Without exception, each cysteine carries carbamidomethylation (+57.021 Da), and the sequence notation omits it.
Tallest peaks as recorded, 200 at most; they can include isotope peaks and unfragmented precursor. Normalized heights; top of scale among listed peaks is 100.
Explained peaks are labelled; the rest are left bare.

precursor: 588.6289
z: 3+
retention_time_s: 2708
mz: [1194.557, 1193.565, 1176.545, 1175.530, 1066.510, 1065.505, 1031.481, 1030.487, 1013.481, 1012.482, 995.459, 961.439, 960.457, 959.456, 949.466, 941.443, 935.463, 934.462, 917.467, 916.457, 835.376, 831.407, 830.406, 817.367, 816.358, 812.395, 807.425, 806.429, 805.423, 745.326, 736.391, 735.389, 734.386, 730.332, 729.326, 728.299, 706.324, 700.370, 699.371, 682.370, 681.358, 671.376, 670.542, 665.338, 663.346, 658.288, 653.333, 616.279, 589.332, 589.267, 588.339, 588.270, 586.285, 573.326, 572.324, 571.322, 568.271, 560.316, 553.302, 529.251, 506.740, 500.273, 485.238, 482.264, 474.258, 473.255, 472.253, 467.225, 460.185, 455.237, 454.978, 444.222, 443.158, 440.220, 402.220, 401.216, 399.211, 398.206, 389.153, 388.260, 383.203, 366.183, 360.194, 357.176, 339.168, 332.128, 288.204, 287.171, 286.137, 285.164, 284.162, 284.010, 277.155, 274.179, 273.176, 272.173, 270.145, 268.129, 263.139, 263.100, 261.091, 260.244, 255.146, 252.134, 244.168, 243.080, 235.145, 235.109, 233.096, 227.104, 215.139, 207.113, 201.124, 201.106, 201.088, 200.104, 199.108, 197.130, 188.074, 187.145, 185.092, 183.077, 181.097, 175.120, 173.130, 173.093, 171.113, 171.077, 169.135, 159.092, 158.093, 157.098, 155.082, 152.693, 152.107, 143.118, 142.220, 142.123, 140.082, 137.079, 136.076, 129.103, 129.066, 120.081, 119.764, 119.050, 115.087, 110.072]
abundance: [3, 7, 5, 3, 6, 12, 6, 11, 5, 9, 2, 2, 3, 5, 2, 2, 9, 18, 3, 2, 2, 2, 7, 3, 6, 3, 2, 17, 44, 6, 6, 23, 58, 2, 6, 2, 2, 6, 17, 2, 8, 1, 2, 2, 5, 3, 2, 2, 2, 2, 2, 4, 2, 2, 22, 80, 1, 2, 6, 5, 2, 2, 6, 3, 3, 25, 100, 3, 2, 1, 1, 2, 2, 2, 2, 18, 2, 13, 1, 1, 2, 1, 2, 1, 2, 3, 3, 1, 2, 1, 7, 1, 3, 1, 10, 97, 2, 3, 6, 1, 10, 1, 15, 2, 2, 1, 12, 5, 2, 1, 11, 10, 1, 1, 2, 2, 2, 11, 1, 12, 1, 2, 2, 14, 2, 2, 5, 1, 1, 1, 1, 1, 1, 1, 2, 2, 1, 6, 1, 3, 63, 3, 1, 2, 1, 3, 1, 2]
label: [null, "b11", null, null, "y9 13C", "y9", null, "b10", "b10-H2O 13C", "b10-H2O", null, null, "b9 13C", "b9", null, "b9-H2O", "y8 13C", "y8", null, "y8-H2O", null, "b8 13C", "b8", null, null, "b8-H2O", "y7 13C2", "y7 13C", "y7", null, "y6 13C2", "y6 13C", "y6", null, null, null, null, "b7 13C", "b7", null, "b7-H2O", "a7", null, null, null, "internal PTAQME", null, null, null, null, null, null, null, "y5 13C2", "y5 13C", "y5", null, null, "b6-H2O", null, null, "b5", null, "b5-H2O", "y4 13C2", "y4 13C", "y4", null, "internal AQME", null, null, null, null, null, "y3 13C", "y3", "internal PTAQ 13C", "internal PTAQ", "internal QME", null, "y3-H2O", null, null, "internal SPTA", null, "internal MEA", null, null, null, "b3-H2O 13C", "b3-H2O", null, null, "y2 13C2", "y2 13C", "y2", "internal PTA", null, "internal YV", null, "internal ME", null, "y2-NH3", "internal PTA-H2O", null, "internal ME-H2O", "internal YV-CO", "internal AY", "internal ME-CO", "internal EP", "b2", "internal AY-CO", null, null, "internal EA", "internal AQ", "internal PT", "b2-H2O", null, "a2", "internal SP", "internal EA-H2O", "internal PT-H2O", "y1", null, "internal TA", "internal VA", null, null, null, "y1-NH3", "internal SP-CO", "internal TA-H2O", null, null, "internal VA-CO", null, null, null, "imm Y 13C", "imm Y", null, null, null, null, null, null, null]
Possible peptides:
#1 LTSPTAQMEAYVAEPR, probability 99%
Modified residues: none
Mass error: +5.0 ppm
Matched intensity: 84%
Backbone bonds with an ion: 11 of 15
Protein: NHS-like protein 2 (NHSL2, Q5HYW2)
Protein's organism: Homo sapiens
Observed mass: 1762.865 Da
Residues the ladder does not order: L1-T2, S3-T5, A6-Q7

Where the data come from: This sample is of Homo sapiens origin. Frag. method: HCD.